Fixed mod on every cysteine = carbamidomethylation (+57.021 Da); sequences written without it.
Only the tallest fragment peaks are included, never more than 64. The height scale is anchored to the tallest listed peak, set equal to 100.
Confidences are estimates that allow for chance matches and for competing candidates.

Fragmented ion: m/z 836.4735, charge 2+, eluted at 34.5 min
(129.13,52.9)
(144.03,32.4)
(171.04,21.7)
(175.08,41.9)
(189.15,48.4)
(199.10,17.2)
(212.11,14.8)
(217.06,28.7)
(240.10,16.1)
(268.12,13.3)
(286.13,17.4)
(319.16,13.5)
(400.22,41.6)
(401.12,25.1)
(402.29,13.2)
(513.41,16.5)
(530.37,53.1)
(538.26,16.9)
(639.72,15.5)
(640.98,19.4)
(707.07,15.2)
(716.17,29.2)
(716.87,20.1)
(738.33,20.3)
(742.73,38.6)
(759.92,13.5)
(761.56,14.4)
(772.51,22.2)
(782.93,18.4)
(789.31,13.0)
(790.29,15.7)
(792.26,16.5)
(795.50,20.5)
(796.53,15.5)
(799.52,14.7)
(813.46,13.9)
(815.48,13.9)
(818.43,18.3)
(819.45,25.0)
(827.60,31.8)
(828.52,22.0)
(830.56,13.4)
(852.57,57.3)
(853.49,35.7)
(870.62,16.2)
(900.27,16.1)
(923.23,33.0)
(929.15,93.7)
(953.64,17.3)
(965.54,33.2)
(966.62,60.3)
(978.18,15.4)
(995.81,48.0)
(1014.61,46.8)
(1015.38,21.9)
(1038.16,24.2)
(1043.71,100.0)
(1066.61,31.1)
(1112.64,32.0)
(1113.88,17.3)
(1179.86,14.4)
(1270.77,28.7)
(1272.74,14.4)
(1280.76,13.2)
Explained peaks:
ion	m/z
y1 +R	175.08
y3 +PQ	400.22
y4 +L	513.41
y6 +PK	738.33
y7 +G	795.50
y8 +G	852.57
y9 +L	965.54
y10 +F	1112.64
y12 +GT	1270.77
y14++ +LC	772.51
b12	1272.74
y2-NH3	286.13
parent-H2O++	827.60
y8 13C	853.49
Possible sequences:
#1 KLCGTFLGGPKLPQR (very high, 99%)
Monoisotopic mass: 1670.9290 Da
Precursor error: +2.0 ppm
Share of listed intensity explained: 24%
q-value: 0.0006
From protein: Cathepsin B (CTSB, A1E295)
Protein positions: 57-71
Species: Sus scrofa
Precursor neutral mass: 1670.932 Da

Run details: Taxon: Sus scrofa domesticus. The study asks which proteins in seminal plasma extracellular vesicles relate to sperm motility in boars. Eight Duroc boars were split into high and low sperm motility groups (four each), and vesicle proteomes were compared by label-free LC-MS/MS alongside whole-transcriptome sequencing. Recorded for this sample: strain: Duroc; material: seminal plasma extracellular vesicles; method: nano-LC C18, Orbitrap Fusion Lumos, positive mode, data-dependent acquisition. The peptides result from digestion with trypsin. The data were collected using HCD fragmentation. Fragment masses are of low resolution, good to about 0.5 m/z.